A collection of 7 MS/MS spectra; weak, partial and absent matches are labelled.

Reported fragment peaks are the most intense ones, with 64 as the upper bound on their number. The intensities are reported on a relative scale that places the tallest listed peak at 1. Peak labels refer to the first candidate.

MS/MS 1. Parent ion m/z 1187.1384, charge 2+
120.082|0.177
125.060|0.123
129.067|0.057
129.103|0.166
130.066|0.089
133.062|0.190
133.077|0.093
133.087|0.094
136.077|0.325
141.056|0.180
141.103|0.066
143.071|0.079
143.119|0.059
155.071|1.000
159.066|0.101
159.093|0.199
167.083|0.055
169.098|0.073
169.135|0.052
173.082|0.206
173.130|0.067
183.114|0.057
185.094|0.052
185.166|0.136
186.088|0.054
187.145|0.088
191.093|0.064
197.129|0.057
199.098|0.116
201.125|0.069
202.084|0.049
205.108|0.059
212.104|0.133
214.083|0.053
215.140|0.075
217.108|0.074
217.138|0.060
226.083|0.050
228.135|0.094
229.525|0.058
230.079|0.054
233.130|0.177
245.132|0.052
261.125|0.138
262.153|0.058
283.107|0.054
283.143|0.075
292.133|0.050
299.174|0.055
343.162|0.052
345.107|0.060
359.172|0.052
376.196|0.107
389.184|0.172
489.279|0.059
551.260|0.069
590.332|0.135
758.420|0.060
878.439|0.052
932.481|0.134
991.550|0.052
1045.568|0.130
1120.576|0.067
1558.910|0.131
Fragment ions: 262.15 [y2]; 376.20 [y3]; 489.28 [y4]; 590.33 [y5]; 758.42 [y7]; 932.48 [y9]; 1045.57 [y10]; 359.17 [y3-NH3]
Top candidate: GNTLDNDIMLIKLSSPATLNSR
Match probability: 85%
Other contenders: something else [15%]
Monoisotopic mass: 2372.2370 Da | Error: +10.7 ppm | Backbone bonds with an ion: 7 of 21

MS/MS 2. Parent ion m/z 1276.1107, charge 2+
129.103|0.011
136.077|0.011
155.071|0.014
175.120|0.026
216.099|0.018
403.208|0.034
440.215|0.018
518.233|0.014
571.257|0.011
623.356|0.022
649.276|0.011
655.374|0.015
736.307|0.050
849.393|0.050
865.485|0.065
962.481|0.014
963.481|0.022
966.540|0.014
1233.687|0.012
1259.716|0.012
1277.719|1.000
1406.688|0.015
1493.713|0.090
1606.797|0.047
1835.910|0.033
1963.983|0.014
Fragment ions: 175.12 [y1]; 403.21 [y3]; 518.23 [y4]; 649.28 [y5]; 736.31 [y6]; 849.39 [y7]; 962.48 [y8]; 440.22 [b4-H2O]; 571.26 [b5-H2O]
Top candidate: ELSQMQTQISETNVILSMDNNR
Match probability: 90%
Other contenders: nothing close
Monoisotopic mass: 2550.2054 Da | Error: +0.6 ppm | Backbone bonds with an ion: 7 of 21

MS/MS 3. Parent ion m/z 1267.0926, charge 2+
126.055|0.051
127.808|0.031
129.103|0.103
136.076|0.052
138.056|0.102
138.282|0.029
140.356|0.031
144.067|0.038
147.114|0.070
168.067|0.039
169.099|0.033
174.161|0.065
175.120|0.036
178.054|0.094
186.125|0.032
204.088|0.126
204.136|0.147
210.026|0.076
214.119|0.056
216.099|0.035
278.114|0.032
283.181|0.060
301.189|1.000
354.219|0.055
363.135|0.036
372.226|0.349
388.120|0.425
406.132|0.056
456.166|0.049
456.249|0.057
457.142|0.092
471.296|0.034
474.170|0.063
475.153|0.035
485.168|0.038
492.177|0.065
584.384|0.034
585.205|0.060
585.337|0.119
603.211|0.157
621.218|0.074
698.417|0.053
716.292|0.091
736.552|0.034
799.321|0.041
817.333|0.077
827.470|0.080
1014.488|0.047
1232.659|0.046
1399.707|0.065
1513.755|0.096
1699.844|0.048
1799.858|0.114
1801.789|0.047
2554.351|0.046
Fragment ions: 147.11 [y1]; 204.14 [y2]; 301.19 [y3]; 372.23 [y4]; 471.30 [y5]; 585.34 [y6]; 698.42 [y7]; 827.47 [y8]; 1399.71 [y14]; 1513.76 [y15]; 1799.86 [y18]; 406.13 [b3]; 621.22 [b5]; 129.10 [y1-H2O]; 186.13 [y2-H2O]; 283.18 [y3-H2O]; 354.22 [y4-H2O]; 388.12 [b3-H2O]; 475.15 [b4-H2O]; 603.21 [b5-H2O]; 716.29 [b6-H2O]; 817.33 [b7-H2O]; 169.10 [int. AP]; 214.12 [int. NV]; 216.10 [int. SQ]; 363.14 [int. M[+15.9949]SQ]; 456.25 [int. VEIN]; 492.18 [int. EM[+15.9949]SQ]
Top candidate: EEM[+15.9949]SQLTGQNSGDVN[+0.9840]VEINVAPGK
Match probability: 85%
Other contenders: something else [15%]
Monoisotopic mass: 2532.1650 Da | Error: +2.2 ppm | Backbone bonds with an ion: 13 of 23

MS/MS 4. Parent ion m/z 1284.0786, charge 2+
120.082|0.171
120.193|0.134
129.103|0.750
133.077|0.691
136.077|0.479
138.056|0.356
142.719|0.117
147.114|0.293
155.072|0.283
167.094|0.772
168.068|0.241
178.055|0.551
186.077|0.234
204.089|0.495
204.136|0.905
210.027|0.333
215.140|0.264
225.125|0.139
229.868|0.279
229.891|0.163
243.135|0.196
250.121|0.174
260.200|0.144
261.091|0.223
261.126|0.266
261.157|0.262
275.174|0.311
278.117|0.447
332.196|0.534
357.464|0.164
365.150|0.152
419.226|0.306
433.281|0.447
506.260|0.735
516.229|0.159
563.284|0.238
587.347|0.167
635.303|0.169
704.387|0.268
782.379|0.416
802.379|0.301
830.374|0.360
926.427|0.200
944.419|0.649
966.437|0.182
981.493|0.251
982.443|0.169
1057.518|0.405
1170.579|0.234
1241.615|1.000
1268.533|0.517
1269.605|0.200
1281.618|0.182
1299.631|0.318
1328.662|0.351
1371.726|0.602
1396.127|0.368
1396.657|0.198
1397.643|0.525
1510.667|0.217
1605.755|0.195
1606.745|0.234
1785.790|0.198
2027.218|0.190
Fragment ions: 147.11 [y1]; 204.14 [y2]; 275.17 [y3]; 332.20 [y4]; 419.23 [y5]; 506.26 [y6]; 635.30 [y7]; 782.38 [y8]; 1268.53 [y13]; 1510.67 [y15]; 966.44 [y18²⁺]; 243.14 [b2]; 830.37 [b6]; 944.42 [b7]; 1057.52 [b8]; 1170.58 [b9]; 1299.63 [b10]; 1785.79 [b15]; 129.10 [y1-H2O]; 1605.76 [y16-H2O]; 1606.75 [y16-NH3]; 225.13 [b2-H2O]; 1281.62 [b10-H2O]; 1396.66 [b12-NH3]; 215.14 [a2]; 802.38 [a6]; 120.08 [immonium F]; 136.08 [immonium Y]
Top candidate: EIETYH[+57.0215]NLLEGGQEDFESSGAGK
Match probability: 70%
Other contenders: something else [30%]

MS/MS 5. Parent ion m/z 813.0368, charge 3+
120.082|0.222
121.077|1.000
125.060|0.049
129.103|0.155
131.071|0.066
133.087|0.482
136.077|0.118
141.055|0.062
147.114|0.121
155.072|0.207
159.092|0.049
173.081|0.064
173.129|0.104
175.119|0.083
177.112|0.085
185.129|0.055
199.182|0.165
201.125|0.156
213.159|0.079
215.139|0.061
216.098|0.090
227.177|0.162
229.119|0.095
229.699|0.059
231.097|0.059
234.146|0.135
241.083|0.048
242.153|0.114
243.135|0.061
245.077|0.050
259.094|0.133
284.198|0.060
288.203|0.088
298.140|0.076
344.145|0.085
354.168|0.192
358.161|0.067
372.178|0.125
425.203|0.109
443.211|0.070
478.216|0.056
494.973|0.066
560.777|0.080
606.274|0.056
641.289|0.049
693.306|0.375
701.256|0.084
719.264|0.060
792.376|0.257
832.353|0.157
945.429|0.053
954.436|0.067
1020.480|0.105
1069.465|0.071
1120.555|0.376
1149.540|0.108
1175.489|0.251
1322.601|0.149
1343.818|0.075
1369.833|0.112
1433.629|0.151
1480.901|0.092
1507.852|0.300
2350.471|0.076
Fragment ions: 147.11 [y1]; 234.15 [y2]; 478.22 [y4]; 606.27 [y5]; 693.31 [y6]; 792.38 [y7]; 1020.48 [y9]; 1149.54 [y10]; 719.26 [b7]; 832.35 [b8]; 945.43 [b9]; 1175.49 [b11]; 129.10 [y1-H2O]; 231.10 [y4-NH3²⁺]; 701.26 [b7-H2O]; 344.15 [int. LDD]; 358.16 [int. DIE]
Top candidate: PSASC[+57.0215]DTLLDDIEDIVSQEDSK
Match probability: 99%
Other contenders: nothing close
Monoisotopic mass: 2436.0850 Da | Error: +1.5 ppm | Backbone bonds with an ion: 12 of 21

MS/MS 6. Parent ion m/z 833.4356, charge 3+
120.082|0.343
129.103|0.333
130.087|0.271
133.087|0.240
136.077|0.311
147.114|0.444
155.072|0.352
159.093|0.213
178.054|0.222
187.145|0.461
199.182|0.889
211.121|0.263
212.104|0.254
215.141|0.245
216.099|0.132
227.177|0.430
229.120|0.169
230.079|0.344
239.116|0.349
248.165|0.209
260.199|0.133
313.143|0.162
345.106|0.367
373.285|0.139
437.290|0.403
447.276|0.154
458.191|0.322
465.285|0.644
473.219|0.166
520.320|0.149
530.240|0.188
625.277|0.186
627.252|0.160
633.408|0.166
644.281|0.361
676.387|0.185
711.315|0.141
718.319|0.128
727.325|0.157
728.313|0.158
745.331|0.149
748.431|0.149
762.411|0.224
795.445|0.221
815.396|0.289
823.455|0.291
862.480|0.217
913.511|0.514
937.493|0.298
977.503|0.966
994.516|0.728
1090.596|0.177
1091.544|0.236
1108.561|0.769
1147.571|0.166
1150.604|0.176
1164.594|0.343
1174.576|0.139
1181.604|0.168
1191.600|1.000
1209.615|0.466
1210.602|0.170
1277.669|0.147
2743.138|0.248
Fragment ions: 147.11 [y1]; 260.20 [y2]; 373.29 [y3]; 187.15 [y3²⁺]; 520.32 [y4]; 633.41 [y5]; 748.43 [y6]; 862.48 [y7]; 977.50 [y8]; 1090.60 [y9]; 129.10 [y1-H2O]; 130.09 [y1-NH3]; 913.51 [y8-CH4SO]; 120.08 [immonium F]
Top candidate: AKIITHPNFNGNTLDNDIM[+15.9949]LIK
Match probability: 90%
Other contenders: nothing close
Monoisotopic mass: 2497.2999 Da | Error: -6.0 ppm | Backbone bonds with an ion: 9 of 21

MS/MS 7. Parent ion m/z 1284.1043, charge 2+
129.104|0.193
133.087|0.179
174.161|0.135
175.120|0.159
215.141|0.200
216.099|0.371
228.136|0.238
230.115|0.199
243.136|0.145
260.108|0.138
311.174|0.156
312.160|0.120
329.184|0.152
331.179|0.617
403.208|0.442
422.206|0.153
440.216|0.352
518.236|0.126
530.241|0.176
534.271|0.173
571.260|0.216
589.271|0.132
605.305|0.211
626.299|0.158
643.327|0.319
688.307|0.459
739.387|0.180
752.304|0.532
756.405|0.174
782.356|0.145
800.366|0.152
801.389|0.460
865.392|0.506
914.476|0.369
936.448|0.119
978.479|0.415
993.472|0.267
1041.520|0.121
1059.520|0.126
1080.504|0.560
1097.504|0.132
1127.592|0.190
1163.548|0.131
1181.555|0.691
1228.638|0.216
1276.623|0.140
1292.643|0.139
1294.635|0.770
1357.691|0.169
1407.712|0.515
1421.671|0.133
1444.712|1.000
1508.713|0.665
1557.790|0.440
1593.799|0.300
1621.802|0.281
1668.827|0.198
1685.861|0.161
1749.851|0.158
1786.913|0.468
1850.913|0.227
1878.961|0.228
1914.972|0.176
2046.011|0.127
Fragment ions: 175.12 [y1]; 403.21 [y3]; 518.24 [y4]; 752.30 [y6]; 865.39 [y7]; 978.48 [y8]; 1292.64 [y11]; 1421.67 [y12]; 1508.71 [y13]; 1621.80 [y14]; 1749.85 [y15]; 1850.91 [y16]; 243.14 [b2]; 589.27 [b5]; 1059.52 [b9]; 688.31 [y6-CH4SO]; 801.39 [y7-CH4SO]; 914.48 [y8-CH4SO]; 1127.59 [y10-CH4SO]; 1228.64 [y11-CH4SO]; 1357.69 [y12-CH4SO]; 1444.71 [y13-CH4SO]; 1685.86 [y15-CH4SO]; 1786.91 [y16-CH4SO]; 1914.97 [y17-CH4SO]; 2046.01 [y18-CH4SO]; 312.16 [b3-H2O]; 440.22 [b4-H2O]; 571.26 [b5-H2O]; 800.37 [b7-H2O]; 1041.52 [b9-H2O]; 215.14 [a2]; 311.17 [int. LSQ-H2O]; 329.18 [int. LSQ]
Top candidate: ELSQMQTQISETNVILSM[+15.9949]DNNR
Match probability: 99%
Other contenders: nothing close
Monoisotopic mass: 2566.2003 Da | Error: -2.4 ppm | Backbone bonds with an ion: 14 of 21

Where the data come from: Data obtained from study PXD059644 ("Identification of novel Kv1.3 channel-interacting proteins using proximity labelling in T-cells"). The sample analysed here came from Homo sapiens. Proximity-labelling proteomics to find proteins interacting with the Kv1.3 potassium channel in Jurkat T cells. TurboID was fused to the N or C terminus of Kv1.3, or to a C-terminal fusion lacking the PDZ-binding motif, and stably expressed. Biotinylated proteins (streptavidin pull-down) and whole-cell proteomes were compared with untransduced control cells (n=3 per group). Peptides were generated by digestion with trypsin. The mass spectrometer was Q Exactive. Peaks come from MaxQuant's processed lists, in which most multiply charged fragments are given as 1+.